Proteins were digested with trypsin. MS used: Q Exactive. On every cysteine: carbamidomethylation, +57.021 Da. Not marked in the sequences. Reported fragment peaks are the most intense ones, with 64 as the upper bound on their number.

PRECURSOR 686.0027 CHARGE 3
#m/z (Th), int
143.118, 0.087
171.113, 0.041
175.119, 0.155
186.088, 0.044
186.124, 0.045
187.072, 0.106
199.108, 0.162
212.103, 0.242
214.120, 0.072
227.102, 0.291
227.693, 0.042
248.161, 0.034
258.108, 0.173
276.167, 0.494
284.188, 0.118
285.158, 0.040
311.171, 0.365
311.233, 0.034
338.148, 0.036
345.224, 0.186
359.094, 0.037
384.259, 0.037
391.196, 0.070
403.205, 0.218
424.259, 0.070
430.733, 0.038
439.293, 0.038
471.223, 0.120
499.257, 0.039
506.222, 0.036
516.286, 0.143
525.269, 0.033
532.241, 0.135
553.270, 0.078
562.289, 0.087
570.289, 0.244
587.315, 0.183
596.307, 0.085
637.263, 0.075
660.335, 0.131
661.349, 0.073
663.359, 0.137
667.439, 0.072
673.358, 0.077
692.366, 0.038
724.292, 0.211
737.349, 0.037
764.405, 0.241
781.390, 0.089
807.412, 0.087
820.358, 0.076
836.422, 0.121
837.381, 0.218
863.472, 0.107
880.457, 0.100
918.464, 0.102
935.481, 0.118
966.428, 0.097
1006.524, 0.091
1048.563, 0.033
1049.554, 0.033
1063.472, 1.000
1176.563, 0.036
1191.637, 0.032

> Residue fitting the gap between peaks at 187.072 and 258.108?
The residue matching the gap of 71.036 is alanine (A), residue mass 71.037.

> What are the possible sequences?
ADAVNVPNVLPELSMDDTR
Certainty: secure
Alternatives: none close

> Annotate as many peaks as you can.
m/z 175.119: y1
m/z 276.167: y2
m/z 391.196: y3
m/z 506.222: y4
m/z 637.263: y5
m/z 724.292: y6
m/z 837.381: y7
m/z 966.428: y8
m/z 1063.472: y9
m/z 532.241: y9^2+
m/z 1176.563: y10
m/z 935.481: y17^2+
m/z 187.072: b2
m/z 258.108: b3
m/z 471.223: b5
m/z 570.289: b6
m/z 781.390: b8
m/z 880.457: b9
m/z 820.358: y7-NH3
m/z 553.270: b6-NH3
m/z 143.118: int AV-CO
m/z 171.113: int AV
m/z 186.124: int VN-CO
m/z 199.108: int PE-CO
m/z 212.103: int PN
m/z 214.120: int VN
m/z 227.102: int PE
m/z 285.158: int AVN
m/z 311.171: int NVP
m/z 424.259: int PNVL